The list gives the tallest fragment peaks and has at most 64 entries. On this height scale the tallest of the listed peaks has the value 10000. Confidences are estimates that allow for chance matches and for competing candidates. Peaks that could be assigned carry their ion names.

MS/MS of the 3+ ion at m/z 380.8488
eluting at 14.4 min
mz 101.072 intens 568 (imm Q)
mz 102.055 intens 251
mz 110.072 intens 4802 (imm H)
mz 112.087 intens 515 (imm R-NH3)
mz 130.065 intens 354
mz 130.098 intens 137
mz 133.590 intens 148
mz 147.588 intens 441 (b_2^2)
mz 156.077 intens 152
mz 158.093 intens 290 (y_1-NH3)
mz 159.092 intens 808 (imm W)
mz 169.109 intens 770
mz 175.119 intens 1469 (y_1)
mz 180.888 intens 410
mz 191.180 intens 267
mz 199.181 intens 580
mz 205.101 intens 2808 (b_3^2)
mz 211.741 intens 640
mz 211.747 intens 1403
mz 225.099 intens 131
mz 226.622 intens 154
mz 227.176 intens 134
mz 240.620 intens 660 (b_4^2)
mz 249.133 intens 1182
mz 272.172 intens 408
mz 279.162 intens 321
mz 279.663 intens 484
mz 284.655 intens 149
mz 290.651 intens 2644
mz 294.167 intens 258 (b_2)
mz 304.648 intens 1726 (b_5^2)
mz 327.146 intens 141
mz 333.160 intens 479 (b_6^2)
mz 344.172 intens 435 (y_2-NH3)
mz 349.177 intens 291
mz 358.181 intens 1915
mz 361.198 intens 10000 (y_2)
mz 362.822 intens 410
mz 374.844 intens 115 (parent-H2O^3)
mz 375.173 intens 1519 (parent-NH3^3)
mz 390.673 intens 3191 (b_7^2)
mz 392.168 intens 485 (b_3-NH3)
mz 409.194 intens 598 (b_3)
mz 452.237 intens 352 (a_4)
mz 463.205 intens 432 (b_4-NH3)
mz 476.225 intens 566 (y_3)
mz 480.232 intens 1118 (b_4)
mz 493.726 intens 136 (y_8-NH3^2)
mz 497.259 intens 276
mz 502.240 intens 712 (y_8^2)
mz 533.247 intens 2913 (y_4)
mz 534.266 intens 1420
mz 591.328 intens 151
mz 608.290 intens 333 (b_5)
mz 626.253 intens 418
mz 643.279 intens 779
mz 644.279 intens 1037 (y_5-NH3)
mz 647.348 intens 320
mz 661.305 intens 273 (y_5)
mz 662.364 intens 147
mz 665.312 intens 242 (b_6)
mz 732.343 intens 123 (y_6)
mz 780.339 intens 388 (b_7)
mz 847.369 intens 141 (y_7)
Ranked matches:
* HRDAQGDWR	very strong
Modified residues: none; Calculated monoisotopic mass: 1139.5221 Da; Error: +2.2 ppm; Protein match: Coiled-coil domain-containing protein 9B (CCDC9B, Q6ZUT6); Neutral mass: 1139.525 Da; Residues whose order the peaks leave open: none

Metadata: Organism(s): Homo sapiens. Recorded for this sample: strain: U2OS; material: cells; extract: SUMO-modified peptides enriched; method: Q Exactive HF, fractionated; fraction: fraction 1. Proteins were proteolysed with trypsin. Fragmented using HCD.